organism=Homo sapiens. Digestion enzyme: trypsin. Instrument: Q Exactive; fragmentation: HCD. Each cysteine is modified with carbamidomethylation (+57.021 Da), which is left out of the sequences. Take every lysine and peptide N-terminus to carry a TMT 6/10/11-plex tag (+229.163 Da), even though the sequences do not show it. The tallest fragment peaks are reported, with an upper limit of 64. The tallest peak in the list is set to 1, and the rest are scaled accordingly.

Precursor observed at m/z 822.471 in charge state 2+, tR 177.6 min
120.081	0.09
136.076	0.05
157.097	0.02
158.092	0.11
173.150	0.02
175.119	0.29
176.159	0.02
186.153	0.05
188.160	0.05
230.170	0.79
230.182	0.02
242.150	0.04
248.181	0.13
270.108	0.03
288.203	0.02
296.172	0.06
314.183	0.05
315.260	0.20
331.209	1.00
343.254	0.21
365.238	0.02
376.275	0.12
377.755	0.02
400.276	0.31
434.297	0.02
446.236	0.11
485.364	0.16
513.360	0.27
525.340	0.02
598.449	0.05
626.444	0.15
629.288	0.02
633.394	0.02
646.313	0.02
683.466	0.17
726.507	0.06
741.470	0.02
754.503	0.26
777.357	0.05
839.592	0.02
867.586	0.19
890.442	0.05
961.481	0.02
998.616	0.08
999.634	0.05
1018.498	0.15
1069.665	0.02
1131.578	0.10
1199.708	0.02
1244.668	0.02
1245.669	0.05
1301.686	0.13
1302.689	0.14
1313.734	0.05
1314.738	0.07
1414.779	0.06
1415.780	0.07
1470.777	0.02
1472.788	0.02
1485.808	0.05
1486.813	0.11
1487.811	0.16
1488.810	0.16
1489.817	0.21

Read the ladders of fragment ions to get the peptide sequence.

Precursor m/z 822.471, charge 2+, neutral mass 1642.927 Da.

y series, read from the C-terminus, beginning at water plus a proton (19.018):
y1 175.119: +156.101 = R
y 331.209: +156.090 = possibly R, or G + V
y 446.236: +115.027 = D
y 646.313: +200.077 = possibly A + E
y 777.357: +131.044 = M
y 890.442: +113.085 = L/I
y 961.481: +71.039 = A
y 1018.498: +57.017 = G
y 1131.578: +113.080 = L/I
y 1244.668: +113.090 = L/I
y 1301.686: +57.018 = G
What remains between the final y ion and the whole peptide (MH+)? 342.25 = L/I with the terminal +229.16

The b-ion series, read from the N-terminus, with a start of 1.007 (one proton):
b1 343.254: +342.247 = L/I with the terminal +229.16
b2 400.276: +57.022 = G
b3 513.360: +113.084 = L/I
b4 626.444: +113.084 = L/I
b5 683.466: +57.022 = G
b6 754.503: +71.037 = A
b7 867.586: +113.083 = L/I
b9 1069.665: +202.079 = possibly A + M, or T + T
b11 1313.734: +244.069 = possibly D + E, or M(+15.99) + P
Mass difference, last b ion to MH+ minus H2O: 312.19 = maybe R + R

Given the precursor mass, the b ion at 1069.665 and the y ion at 646.313 break bonds that are 71.04 apart: A
Given the precursor mass, the b ion at 1069.665 and the y ion at 446.236 break bonds that are 129.04 apart: E

Sequence with mass gaps: LGLLGALMAED[gap 156.090]R. Each L may be isoleucine.

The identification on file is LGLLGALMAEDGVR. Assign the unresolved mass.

GV accounts for the 156.090 gap (calc. 156.090).
Total: 1642.928 Da calculated, 1642.927 Da from the precursor.

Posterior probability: 99%
Peak labels: y3 at 331.209, tag ion at 230.170, b2 at 400.276, y1 at 175.119, b3 at 513.360, b6 at 754.503, b1 at 343.254, a1 at 315.260, b7 at 867.586, b5 at 683.466, a3 at 485.364, y10 at 1018.498, b4 at 626.444, y13 iso1 at 1302.689, y13 at 1301.686, y4 at 446.236, y1-NH3 at 158.092, y11 at 1131.578, b11 iso1 at 1314.738, a6 at 726.507, y3-NH3 at 314.183, b11 at 1313.734, y7 at 777.357, a4 at 598.449, y8 at 890.442, LGA internal at 242.150, a7 at 839.592, b9 at 1069.665, GV internal at 157.097, y9 at 961.481, y6 at 646.313, y12 at 1244.668, y6-NH3 at 629.288